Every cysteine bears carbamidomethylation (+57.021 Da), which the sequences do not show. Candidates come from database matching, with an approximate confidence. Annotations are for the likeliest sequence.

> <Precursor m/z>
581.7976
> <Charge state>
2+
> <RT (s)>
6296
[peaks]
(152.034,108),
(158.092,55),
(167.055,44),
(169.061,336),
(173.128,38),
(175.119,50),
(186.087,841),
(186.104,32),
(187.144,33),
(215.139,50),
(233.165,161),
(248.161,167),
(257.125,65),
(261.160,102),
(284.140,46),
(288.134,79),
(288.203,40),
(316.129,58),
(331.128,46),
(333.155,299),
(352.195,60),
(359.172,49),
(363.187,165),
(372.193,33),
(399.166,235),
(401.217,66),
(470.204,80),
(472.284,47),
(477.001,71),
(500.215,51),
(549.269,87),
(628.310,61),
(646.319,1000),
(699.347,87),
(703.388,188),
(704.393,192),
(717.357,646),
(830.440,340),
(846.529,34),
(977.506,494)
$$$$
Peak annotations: 158.092 [a2] | 169.061 [b2-NH3] | 186.087 [b2] | 233.165 [int. FL-CO] | 248.161 [y2] | 261.160 [int. FL] | 284.140 [int. PW] | 316.129 [b3-NH3] | 333.155 [b3] | 363.187 [y3] | 399.166 [int. PWD] | 470.204 [int. APWD] | 500.215 [int. PWDT] | 549.269 [y4] | 628.310 [y5-H2O] | 646.319 [y5] | 699.347 [y6-H2O] | 717.357 [y6] | 830.440 [y7] | 977.506 [y8]
Candidate sequences:
#1 GQFLAPWDTK (0.99)
Modifications: none
Formula: C55H79N13O15
Precursor error: -1.0 ppm
Backbone bonds with an ion: 7 of 9
From protein: 2-dehydro-3-deoxyphosphooctonate aldolase (kdsA, O66496)
Protein positions: 126-135
Taxon: Aquifex aeolicus
Neutral mass: 1161.581 Da

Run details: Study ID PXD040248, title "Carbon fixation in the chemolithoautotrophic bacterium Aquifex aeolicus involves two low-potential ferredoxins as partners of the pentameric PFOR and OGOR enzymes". The biological source of the sample is Aquifex aeolicus. Recorded for this sample: strain: VF5; material: cells; medium: SME mineral medium with H2/CO2 and thiosulfate; time: late exponential phase; extract: soluble fraction. Enzyme used for proteolysis: trypsin. Note that the data were acquired on Q Exactive with HCD fragmentation.